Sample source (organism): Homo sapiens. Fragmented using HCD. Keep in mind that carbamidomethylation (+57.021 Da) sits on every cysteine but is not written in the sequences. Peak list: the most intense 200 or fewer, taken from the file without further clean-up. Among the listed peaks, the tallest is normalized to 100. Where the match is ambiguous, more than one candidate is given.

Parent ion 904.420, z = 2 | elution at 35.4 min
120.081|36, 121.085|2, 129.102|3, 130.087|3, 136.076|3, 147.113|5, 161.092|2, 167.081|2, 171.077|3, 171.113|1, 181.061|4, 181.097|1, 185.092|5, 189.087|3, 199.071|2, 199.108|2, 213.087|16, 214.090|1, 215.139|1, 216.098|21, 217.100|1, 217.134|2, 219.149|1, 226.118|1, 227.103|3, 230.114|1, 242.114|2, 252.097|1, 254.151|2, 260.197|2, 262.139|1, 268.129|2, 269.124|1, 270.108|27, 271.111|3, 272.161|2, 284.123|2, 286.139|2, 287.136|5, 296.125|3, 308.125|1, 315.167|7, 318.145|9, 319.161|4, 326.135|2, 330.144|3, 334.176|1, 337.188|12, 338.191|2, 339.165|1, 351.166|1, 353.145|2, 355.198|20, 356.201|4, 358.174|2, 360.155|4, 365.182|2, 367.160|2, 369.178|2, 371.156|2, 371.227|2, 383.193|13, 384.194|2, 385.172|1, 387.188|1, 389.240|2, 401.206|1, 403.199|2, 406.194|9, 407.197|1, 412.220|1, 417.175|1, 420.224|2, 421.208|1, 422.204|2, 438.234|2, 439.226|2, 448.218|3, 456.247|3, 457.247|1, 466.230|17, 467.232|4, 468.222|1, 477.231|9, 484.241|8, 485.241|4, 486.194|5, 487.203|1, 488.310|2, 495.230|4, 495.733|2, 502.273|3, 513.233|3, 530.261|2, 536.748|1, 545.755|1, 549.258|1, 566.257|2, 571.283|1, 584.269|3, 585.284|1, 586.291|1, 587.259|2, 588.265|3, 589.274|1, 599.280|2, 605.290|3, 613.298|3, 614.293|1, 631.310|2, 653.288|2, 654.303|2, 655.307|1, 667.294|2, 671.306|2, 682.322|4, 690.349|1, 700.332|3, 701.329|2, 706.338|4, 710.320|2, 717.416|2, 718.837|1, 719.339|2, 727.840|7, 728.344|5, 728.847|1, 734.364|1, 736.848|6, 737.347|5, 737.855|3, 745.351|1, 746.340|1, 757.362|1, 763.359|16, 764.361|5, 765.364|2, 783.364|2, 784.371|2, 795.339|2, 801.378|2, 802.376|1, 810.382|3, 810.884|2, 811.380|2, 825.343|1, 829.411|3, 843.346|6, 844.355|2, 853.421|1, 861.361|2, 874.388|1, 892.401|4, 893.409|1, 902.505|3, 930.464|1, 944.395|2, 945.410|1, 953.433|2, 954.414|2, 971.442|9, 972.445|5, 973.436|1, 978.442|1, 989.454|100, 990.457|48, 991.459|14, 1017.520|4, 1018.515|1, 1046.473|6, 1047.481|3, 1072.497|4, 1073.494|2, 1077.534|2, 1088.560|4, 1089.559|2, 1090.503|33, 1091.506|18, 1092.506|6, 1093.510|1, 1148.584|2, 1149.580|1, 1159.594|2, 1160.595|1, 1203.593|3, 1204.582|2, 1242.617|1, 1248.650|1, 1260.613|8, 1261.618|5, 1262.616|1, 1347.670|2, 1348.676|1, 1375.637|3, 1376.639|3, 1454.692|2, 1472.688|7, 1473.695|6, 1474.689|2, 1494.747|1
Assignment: TSFPDGLTPEGTQASGDK
Estimated probability: 99%
Formula: C76H118N20O31
Theoretical neutral mass: 1806.8272 Da
Bond coverage: 16 of 17
Source protein: Astacin-like metalloendopeptidase (ASTL, Q6HA08)
Measured neutral mass: 1806.825 Da
Fragment ions: y(1) = 147.113 | y(2) = 262.139 | y(3) = 319.161 | y(4) = 406.194 | y(5) = 477.231 | y(6) = 605.290 | y(7) = 706.338 | y(8) = 763.359 | y(9) = 892.401 | y(10) = 989.454 | y(10)++ = 495.230 | y(11) = 1090.503 | y(11)++ = 545.755 | y(12) = 1203.593 | y(13) = 1260.613 | y(14) = 1375.637 | y(15) = 1472.688 | y(15)++ = 736.848 | y(16)++ = 810.382 | b(2) = 189.087 | y(1)-H2O = 129.102 | y(1)-NH3 = 130.087 | y(6)-NH3 = 588.265 | y(8)-H2O = 745.351 | y(9)-H2O = 874.388 | y(10)-H2O = 971.442 | y(11)-H2O = 1072.497 | y(11)-H2O++ = 536.748 | y(15)-H2O++ = 727.840 | b(2)-H2O = 171.077 | b(3)-H2O = 318.145 | b(7)-H2O = 700.332 | b(8)-H2O = 801.378 | a(2) = 161.092 | internal-GL = 171.113 | internal-TP-H2O = 181.097 | internal-PD-CO = 185.092 | internal-TP = 199.108 | internal-PD = 213.087 | internal-LT = 215.139 | internal-ASG = 216.098 | internal-PE = 227.103 | internal-TQ = 230.114 | internal-GLT-H2O = 254.151 | internal-GTQ-H2O = 269.124 | internal-PDG = 270.108 | internal-GLT = 272.161 | internal-PEG = 284.123 | internal-DGL = 286.139 | internal-GTQ = 287.136 | internal-GTQA = 358.174 | internal-FPD = 360.155 | internal-PDGL = 383.193 | internal-TPEG = 385.172 | internal-DGLT = 387.188 | internal-FPDG = 417.175 | internal-PDGLT = 484.241 | internal-PEGTQ = 513.233 | internal-PEGTQA = 584.269 | imm(F) = 120.081 | imm(F) M+1 = 121.085 | internal-PD M+1 = 214.090 | internal-ASG M+1 = 217.100 | internal-PDG M+1 = 271.111 | internal-PDGL M+1 = 384.194 | y(4) M+1 = 407.197 | internal-PDGLT M+1 = 485.241 | y(10)++ M+1 = 495.733 | y(6)-NH3 M+1 = 589.274 | b(7)-H2O M+1 = 701.329 | y(15)-H2O++ M+1 = 728.344 | y(15)-H2O++ M+2 = 728.847 | y(15)++ M+1 = 737.347 | y(15)++ M+2 = 737.855 | y(8) M+1 = 764.361 | y(8) M+2 = 765.364 | b(8)-H2O M+1 = 802.376 | y(16)++ M+1 = 810.884 | y(16)++ M+2 = 811.380 | y(9) M+1 = 893.409 | y(10)-H2O M+1 = 972.445 | y(10) M+1 = 990.457 | y(10) M+2 = 991.459 | y(11)-H2O M+1 = 1073.494 | y(11) M+1 = 1091.506 | y(11) M+2 = 1092.506 | y(11) M+3 = 1093.510 | y(13) M+1 = 1261.618 | y(13) M+2 = 1262.616 | y(14) M+1 = 1376.639 | y(15) M+1 = 1473.695 | y(15) M+2 = 1474.689